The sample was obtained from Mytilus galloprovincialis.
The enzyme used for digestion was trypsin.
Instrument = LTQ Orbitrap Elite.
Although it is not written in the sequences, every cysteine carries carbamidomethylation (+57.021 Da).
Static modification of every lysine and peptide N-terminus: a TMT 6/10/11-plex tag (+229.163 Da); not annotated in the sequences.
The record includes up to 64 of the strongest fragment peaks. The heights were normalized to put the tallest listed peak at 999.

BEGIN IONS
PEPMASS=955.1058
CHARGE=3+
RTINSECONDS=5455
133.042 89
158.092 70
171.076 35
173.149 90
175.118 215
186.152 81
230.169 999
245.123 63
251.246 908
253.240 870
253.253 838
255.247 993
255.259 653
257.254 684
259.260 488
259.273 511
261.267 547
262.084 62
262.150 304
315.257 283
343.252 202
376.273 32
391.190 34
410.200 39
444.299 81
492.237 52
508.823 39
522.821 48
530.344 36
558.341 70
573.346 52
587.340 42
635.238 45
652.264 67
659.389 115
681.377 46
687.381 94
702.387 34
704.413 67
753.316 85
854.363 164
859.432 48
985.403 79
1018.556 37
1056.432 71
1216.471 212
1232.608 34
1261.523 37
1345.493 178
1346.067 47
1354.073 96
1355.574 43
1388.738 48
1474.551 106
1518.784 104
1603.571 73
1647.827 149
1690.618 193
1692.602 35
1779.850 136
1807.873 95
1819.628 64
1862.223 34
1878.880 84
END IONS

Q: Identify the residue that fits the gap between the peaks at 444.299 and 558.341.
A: The distance between the peaks is 114.042, which fits the residue mass of asparagine (N), 114.043.

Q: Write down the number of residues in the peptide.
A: The peptide has 20 residues.

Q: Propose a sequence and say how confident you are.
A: ITNEKESEEECAMTTCTESR [99%]

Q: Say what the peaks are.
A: 133.042: immonium C(cam); 158.092: y(1)-17; 175.118: y(1); 230.169: whole tag; 245.123: y(2)-17; 262.150: y(2); 315.257: a(1); 343.252: b(1); 391.190: y(3); 444.299: b(2); 492.237: y(4); 522.821: b(5)(2+); 530.344: a(3); 558.341: b(3); 587.340: b(6)(2+); 635.238: y(5)-17; 652.264: y(5); 659.389: a(4); 687.381: b(4); 753.316: y(6); 854.363: y(7); 985.403: y(8); 1056.432: y(9); 1216.471: y(10); 1345.493: y(11); 1474.551: y(12); 1518.784: b(9); 1603.571: y(13); 1647.827: b(10); 1690.618: y(14); 1807.873: b(11); 1878.880: b(12)

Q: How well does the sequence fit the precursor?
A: The expected m/z is 955.1102, making the error -4.6 ppm.

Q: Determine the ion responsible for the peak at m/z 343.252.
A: Ion: b(1). m/z: 343.252. Corresponds to the first residue (I), charge 1+.

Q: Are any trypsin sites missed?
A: 1 missed, following K5.

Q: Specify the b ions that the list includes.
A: b1, b2, b3, b4, b5, b6, b9, b10, b11 and b12.